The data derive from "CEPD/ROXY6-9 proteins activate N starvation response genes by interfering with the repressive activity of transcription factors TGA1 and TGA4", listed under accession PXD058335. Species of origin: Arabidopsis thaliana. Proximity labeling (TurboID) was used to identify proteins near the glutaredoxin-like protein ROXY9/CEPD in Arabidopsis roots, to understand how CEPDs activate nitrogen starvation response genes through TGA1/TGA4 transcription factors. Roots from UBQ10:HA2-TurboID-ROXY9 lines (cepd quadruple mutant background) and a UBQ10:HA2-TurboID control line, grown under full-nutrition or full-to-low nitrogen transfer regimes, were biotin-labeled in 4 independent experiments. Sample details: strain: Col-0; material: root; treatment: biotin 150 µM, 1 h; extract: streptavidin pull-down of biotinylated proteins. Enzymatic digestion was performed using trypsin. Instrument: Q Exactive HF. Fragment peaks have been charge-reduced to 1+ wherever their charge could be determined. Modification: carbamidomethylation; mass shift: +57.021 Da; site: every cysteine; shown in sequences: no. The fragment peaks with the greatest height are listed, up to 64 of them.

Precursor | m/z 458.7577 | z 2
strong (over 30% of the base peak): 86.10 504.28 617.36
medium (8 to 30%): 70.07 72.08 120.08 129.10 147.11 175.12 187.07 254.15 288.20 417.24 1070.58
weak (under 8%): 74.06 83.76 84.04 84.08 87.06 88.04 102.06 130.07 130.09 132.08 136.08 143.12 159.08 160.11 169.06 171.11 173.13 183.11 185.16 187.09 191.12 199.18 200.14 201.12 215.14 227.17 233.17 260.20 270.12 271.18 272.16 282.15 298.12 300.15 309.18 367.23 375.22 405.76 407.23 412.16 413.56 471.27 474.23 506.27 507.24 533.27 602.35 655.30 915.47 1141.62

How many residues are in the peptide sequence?
Its length is 8 residues.

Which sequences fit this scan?
#1 EGILSELR, probability 99%

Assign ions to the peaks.
84.04 immonium E-H2O, 86.10 immonium L/I, 102.06 a1, 143.12 GI-CO internal, 159.08 a2, 169.06 b2-H2O, 171.11 GI internal, 173.13 LS-CO internal, 175.12 y1, 183.11 LS-H2O internal, 187.07 b2, 199.18 IL-CO internal, 201.12 LS internal, 227.17 IL internal, 271.18 y2-NH3, 272.16 a3, 282.15 b3-H2O, 288.20 y2, 300.15 b3, 309.18 y5++, 417.24 y3, 504.28 y4, 617.36 y5